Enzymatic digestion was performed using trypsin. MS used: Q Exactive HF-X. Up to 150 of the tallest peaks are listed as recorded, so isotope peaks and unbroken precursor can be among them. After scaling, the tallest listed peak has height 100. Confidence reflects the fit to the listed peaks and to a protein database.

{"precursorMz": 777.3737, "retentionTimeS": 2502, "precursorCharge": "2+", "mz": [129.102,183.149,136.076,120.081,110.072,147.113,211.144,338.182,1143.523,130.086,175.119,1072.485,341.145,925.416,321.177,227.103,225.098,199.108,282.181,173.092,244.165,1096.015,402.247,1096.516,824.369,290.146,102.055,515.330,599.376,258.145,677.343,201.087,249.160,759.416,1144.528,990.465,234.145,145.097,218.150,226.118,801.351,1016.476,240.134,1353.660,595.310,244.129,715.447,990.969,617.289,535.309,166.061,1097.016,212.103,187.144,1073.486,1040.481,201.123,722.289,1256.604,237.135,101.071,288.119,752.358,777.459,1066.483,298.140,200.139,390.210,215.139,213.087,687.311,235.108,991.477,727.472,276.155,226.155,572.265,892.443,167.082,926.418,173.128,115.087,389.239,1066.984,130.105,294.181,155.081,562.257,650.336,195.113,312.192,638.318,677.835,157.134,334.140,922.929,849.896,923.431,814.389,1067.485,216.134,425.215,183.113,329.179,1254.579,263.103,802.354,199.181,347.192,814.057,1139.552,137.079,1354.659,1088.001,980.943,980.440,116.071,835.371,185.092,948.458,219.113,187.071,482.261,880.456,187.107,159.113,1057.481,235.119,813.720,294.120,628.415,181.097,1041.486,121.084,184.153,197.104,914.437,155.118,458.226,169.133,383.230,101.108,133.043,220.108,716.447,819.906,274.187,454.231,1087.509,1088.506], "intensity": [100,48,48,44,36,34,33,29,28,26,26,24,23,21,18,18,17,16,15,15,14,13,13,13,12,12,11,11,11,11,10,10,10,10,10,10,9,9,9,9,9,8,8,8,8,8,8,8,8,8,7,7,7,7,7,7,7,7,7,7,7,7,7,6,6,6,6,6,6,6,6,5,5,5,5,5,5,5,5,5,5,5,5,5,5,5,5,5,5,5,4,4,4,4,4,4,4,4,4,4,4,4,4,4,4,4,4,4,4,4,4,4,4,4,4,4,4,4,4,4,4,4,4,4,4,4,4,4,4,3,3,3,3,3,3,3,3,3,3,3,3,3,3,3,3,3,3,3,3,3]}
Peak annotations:
y1 175.119
y2 338.182
y6 824.369
y7 925.416
y8 1072.485
y9 1143.523
y9++ 572.265
y10 1256.604
y11 1353.660
b2 201.087
b3 298.140
b5 482.261
a2 173.092
internal PLA 282.181
imm. E 102.055
imm. H 110.072
imm. F 120.081
imm. Y 136.076
imm. F M+1 121.084
imm. Y M+1 137.079
y7 M+1 926.418
y8 M+1 1073.486
y9 M+1 1144.528
y11 M+1 1354.659
Match: AEPLAFTFSHDYR (99%)
Chemical formula: C72H100N18O21; Theoretical neutral mass: 1552.7310 Da; Mass error: +1.2 ppm; Bonds covered: 8 of 12; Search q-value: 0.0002; Residues the ladder does not order: A1-E2, F8-D11
Further peaks fit a co-eluting peptide: HSTVFDNLPNPEDRKNYELLC(cam)GDNTR, charge 4, m/z 776.87; its peaks: b2 225.098, y3 390.210, b4 425.215, y5 562.257, b6 687.311, y6 722.289, b7 801.351, y7 835.371, b8 914.437, y8 948.458